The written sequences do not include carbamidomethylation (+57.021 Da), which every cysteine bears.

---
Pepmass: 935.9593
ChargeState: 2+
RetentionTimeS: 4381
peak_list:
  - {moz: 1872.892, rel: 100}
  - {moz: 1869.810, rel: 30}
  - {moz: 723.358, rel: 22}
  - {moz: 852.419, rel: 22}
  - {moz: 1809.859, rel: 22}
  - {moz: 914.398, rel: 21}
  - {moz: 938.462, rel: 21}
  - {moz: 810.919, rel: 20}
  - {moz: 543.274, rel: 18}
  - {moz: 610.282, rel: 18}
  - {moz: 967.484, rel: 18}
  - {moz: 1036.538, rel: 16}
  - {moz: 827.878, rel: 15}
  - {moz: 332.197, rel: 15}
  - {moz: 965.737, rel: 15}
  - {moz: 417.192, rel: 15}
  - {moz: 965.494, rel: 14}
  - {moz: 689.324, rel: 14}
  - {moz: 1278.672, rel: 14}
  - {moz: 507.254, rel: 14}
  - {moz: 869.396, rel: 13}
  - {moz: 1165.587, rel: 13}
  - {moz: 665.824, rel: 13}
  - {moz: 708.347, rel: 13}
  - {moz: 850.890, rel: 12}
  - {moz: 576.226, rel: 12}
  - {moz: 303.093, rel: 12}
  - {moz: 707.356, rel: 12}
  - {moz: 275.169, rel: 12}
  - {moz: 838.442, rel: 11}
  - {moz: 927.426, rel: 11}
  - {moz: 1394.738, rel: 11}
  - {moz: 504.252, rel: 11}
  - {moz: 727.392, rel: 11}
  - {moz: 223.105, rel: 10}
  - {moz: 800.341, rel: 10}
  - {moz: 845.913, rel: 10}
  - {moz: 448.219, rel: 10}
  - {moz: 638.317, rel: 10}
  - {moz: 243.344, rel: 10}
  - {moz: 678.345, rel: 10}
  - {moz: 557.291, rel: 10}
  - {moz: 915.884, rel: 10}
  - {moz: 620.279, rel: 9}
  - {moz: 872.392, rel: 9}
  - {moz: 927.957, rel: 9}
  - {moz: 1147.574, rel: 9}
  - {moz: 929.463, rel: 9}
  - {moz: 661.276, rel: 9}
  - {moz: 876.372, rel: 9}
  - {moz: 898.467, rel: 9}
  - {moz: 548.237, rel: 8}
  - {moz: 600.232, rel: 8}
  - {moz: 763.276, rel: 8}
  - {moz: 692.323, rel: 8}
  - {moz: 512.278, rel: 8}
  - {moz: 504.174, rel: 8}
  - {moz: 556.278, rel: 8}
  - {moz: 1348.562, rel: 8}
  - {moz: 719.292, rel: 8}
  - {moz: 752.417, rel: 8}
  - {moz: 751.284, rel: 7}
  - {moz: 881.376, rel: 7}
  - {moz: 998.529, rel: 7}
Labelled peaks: 275.169 y(2); 332.197 y(3); 610.282 y(5); 723.358 y(6); 852.419 y(7); 965.494 y(8); 1036.538 y(9); 1165.587 y(10); 1278.672 y(11); 810.919 y(14)^2; 1147.574 y(10)-H2O; 845.913 y(15)-NH3^2; 576.226 b(5)-NH3; 689.324 b(6)-NH3; 223.105 a(2)
Best match: YSLDNIEAIELYN[Deamidated]GQK
Est. probability: 98%
Formula: C83H127N19O30 | Theoretical neutral mass: 1869.8996 Da | Precursor error: +2.4 ppm | Backbone bonds with an ion: 10 of 15 | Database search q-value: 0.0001 | Residues whose order the peaks leave open: Y1-S2, L3-N5, Y12-N13, Q15-K16

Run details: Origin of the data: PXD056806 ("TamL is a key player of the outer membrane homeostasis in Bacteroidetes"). Material from Flavobacterium johnsoniae was analysed. The sample: medium: CYE medium. The protease here was trypsin. Measurements were performed with timsTOF Pro as the instrument.